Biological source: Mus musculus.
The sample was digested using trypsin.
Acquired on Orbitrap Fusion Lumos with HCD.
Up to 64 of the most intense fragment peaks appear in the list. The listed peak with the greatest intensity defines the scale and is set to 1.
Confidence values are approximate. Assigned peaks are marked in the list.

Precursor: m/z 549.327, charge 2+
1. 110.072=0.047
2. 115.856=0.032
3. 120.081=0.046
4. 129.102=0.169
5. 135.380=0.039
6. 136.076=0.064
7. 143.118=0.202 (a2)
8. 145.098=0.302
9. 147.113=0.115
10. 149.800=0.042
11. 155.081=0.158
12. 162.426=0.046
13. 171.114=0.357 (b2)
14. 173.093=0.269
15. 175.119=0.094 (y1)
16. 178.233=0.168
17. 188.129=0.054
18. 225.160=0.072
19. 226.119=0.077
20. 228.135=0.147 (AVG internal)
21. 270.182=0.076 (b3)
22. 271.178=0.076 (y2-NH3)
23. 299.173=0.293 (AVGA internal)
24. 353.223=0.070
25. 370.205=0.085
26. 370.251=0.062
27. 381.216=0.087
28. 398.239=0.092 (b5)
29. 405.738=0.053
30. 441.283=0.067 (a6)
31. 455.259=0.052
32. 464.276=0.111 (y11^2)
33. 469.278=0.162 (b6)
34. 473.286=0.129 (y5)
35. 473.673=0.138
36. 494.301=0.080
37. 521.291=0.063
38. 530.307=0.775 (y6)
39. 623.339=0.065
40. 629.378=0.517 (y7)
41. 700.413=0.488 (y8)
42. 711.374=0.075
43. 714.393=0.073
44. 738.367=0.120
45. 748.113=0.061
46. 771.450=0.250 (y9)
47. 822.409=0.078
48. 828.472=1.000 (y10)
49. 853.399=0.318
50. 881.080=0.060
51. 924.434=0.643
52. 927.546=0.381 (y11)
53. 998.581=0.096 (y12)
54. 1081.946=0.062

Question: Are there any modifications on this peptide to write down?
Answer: No modification to report.

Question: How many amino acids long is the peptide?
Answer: It has 13 residues.

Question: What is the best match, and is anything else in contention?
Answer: VAVGAAVGGAGLR (very strong)

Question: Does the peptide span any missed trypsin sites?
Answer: Missed sites: 0.

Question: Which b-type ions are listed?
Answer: b2, b3, b5 and b6.

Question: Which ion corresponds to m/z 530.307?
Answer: That's y6 at m/z 530.307, in other words the last 6 residues (GGAGLR), charge 1+.

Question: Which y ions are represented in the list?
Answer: y1, y5, y6, y7, y8, y9, y10, y11 and y12.